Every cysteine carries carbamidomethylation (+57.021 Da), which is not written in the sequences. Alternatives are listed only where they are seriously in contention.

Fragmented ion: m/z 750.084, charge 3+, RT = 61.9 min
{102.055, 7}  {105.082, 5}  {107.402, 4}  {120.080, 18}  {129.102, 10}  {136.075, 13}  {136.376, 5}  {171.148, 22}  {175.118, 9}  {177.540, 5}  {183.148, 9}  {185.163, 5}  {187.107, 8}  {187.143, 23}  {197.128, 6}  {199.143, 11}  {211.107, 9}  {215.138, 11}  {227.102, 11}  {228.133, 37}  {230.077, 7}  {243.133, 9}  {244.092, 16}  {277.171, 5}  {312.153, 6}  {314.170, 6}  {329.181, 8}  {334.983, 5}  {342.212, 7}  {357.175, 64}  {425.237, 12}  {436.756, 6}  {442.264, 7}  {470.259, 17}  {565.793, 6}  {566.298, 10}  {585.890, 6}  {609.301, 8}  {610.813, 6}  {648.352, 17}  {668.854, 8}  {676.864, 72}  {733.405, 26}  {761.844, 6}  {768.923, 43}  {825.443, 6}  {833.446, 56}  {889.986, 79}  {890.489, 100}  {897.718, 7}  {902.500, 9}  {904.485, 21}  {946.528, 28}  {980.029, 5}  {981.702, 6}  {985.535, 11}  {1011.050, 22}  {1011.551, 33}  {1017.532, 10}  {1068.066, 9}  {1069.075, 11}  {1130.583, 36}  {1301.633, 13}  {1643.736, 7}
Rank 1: INEIIEAIGPANPLREEITR (confidence 99%)
Formula: C98H166N28O32; Calculated monoisotopic mass: 2247.2223 Da; Intensity explained: 66%; Backbone bonds with an ion: 10 of 19; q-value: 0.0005; Source protein: NACHT domain- and WD repeat-containing protein 1-like isoform X1 (LOC116288205, A0A6P8H377); Position in protein: 355-374; Residues the ladder does not order: P10-T19
Fragment ions:
y1	175.118
y11^2+	648.352
y12^2+	676.864
y13^2+	733.405
y14^2+	768.923
y15^2+	833.446
y16^2+	889.986
y17^2+	946.528
y18^2+	1011.050
y19^2+	1068.066
b2	228.133
b3	357.175
b4	470.259
b2-NH3	211.107
a3	329.181
a4	442.264
int IT-CO	187.143
int IT-H2O	197.128
int IT	215.138
int EI	243.133
int NE	244.092
int IEA	314.170
Imm-E	102.055
y16^2+ iso1	890.489
y18^2+ iso1	1011.551

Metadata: The sample is from Actinia fragacea. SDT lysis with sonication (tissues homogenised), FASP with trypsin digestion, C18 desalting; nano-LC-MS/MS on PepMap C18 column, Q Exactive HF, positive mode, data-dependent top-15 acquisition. The sample was digested using trypsin. Measurements were performed with Q Exactive HF as the instrument.